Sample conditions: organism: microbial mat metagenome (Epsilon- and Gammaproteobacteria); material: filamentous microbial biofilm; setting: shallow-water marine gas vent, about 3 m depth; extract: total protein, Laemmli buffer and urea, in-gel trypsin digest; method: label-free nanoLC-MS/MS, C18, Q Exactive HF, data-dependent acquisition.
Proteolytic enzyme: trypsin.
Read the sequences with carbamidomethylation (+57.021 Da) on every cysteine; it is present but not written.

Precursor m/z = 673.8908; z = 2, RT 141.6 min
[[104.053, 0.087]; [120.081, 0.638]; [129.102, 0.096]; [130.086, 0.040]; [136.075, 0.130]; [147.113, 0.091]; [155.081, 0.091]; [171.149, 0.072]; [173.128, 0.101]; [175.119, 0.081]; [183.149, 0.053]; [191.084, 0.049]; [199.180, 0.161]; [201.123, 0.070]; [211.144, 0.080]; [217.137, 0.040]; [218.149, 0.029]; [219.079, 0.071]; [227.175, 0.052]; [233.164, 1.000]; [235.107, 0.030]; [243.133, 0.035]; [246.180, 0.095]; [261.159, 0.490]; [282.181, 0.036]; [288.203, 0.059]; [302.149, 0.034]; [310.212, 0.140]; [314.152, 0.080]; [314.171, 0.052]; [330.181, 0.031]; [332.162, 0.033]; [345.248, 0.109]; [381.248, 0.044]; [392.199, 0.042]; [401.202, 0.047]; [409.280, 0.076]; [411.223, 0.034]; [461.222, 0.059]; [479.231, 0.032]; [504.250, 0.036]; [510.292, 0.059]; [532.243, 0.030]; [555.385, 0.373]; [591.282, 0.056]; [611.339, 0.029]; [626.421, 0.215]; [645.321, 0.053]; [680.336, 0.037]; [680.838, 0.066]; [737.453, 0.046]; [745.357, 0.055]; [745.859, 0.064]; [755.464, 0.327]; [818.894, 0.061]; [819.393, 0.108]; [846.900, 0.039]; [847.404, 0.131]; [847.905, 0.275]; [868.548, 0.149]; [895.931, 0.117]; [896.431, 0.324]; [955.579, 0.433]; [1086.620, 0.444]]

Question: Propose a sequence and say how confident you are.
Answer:
1. FIMSLEAPIVVK [99%]

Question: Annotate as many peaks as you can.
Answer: y1 = 147.113, y2 = 246.180, y3 = 345.248, y5 = 555.385, y6 = 626.421, y7 = 755.464, y8 = 868.548, y9 = 955.579, y10 = 1086.620, b2 = 261.159, b3 = 392.199, b4 = 479.231, y1-H2O = 129.102, y1-NH3 = 130.086, y7-H2O = 737.453, b4-H2O = 461.222, a2 = 233.164, int. SL-CO = 173.128, int. PI-CO = 183.149, int. MS-CO = 191.084, int. SL = 201.123, int. PI = 211.144, int. MS = 219.079, int. LE = 243.133, int. API = 282.181, int. PIV = 310.212, int. IMS-H2O = 314.152, int. LEA = 314.171, int. IMS = 332.162, int. APIV = 381.248, int. SLEA = 401.202, int. PIVV = 409.280, int. LEAP = 411.223, Imm-M = 104.053, Imm-F = 120.081

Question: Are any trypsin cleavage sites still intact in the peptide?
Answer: There are none.